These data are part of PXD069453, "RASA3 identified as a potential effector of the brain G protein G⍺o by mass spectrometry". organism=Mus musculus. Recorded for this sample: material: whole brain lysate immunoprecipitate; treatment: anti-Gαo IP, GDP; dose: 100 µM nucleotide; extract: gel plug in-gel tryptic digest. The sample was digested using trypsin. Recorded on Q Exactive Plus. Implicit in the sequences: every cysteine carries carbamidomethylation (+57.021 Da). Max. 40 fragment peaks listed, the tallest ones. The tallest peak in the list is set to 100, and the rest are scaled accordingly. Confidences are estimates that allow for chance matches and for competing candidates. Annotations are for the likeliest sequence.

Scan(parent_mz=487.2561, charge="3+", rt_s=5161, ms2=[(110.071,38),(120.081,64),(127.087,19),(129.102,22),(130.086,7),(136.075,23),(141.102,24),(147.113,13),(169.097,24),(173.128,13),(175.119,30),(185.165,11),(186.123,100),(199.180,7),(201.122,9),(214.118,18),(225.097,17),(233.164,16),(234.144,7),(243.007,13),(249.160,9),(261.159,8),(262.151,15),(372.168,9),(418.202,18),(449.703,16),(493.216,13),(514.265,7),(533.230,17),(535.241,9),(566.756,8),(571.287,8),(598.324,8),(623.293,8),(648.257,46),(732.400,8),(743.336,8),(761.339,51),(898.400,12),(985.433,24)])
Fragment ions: 175.119 is y1 +R; 514.265 is y4 +PQN; 571.287 is y5 +G; 743.336 is y7 +GD; 372.168 is y7++; 185.165 is a2; 136.075 is Imm-Y
Call: IVEYLVGDGPQNR 0.90
Modifications: none | Monoisotopic mass: 1458.7467 Da | Matched intensity: 12% | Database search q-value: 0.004 | Taxon: Mus musculus | Stretches of unproven order: I1-V6, G7-D8, P10-N12